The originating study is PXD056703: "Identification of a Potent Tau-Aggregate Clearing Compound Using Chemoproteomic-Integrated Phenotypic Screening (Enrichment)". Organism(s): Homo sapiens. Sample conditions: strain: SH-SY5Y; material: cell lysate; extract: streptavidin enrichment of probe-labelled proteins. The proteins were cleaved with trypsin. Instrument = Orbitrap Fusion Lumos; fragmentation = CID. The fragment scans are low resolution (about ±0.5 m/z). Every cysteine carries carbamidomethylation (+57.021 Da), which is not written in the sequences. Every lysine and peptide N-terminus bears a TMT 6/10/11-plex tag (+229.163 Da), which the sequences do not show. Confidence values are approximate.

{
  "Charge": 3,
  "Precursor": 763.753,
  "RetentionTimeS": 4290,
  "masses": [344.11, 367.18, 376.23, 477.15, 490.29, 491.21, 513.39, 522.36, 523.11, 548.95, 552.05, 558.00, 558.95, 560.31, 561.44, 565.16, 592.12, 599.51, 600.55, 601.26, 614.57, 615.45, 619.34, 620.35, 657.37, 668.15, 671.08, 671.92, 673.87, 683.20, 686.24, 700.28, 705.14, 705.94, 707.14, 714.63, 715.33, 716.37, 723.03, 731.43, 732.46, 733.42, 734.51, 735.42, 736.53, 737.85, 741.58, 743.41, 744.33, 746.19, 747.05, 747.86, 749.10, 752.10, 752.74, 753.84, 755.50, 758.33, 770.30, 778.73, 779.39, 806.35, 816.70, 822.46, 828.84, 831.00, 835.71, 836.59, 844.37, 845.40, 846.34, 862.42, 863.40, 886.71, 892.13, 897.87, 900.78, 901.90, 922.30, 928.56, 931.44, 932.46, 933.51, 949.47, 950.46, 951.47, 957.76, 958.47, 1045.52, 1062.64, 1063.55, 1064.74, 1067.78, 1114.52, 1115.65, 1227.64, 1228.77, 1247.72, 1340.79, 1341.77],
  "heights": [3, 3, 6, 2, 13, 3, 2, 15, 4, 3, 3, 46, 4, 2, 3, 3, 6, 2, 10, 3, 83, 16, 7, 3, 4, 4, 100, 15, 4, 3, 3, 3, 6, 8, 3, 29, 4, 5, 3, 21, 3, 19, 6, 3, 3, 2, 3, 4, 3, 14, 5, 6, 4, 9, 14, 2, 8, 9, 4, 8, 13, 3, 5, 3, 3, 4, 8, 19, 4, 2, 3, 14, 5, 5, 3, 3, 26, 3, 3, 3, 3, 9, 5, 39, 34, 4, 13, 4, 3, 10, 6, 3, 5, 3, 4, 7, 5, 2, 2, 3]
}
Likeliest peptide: RPSSGISEALISENENK
Conf.: 99%
PTMs: only the fixed ones
Chemical formula: C91[13C]8H167N25[15N]2O34
Backbone bonds with an ion: 10 of 16
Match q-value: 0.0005
Protein match: Synaptopodin-2 (SYNPO2, Q9UMS6)
Location: 86-102
Species: Homo sapiens
Explained peaks: y1 376.23 | y2 490.29 | y3 619.34 | y4 733.42 | y5 862.42 | y6 949.47 | y7 1062.64 | b4 657.37 | b8(2+) 522.36 | b9 1114.52 | b9(2+) 558.00 | b10 1227.64 | b10(2+) 614.57 | b11 1340.79 | b11(2+) 671.08 | b12(2+) 714.63 | b14(2+) 835.71 | b15(2+) 900.78 | b16(2+) 957.76 | y4-17 716.37 | y6-18 931.44 | y6-17 932.46 | y7-17 1045.52 | b13(2+) or y12-18(2+) 779.39 | y2+i 491.21 | y3+i 620.35 | y4+i 734.51 | y5+i 863.40 | y6-17+i 933.51 | y7+i 1063.55 | b10+i 1228.77